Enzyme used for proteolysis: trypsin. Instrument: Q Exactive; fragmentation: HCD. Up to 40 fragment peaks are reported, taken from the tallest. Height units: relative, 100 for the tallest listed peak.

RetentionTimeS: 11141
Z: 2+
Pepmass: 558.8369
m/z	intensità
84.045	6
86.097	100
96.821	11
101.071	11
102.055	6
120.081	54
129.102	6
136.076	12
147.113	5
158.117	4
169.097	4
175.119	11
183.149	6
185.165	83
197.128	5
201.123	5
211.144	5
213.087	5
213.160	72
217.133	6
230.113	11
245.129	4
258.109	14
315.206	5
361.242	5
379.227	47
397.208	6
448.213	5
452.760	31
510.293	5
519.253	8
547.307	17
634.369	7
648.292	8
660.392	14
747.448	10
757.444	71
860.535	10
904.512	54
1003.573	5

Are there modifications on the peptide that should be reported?
Nope.

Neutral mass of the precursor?
M = (m/z − 1.00728) × 2 = 1115.659 Da.

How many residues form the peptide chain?
Its length is 10 residues.

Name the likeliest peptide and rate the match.
IVFPLGELTK
Probability correct: 0.99

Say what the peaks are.
y1+ 147.113 | y3+ 361.242 | y5+ 547.307 | y6+ 660.392 | y7+ 757.444 | y7++ 379.227 | y8+ 904.512 | y8++ 452.760 | y9+ 1003.573 | b2+ 213.160 | y1-H2O+ 129.102 | a2+ 185.165 | PL-CO internal 183.149 | PL internal 211.144 | FP-CO internal 217.133 | FP internal 245.129 | PLGE internal 397.208 | PLGEL internal 510.293 | Imm-E-H2O 84.045 | Imm-L/I 86.097 | Imm-E 102.055 | Imm-F 120.081

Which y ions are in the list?
y1, y3, y5, y6, y7, y8 and y9.

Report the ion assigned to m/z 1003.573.
At m/z 1003.573: y9+, corresponding to the last 9 residues (VFPLGELTK), charge 1+.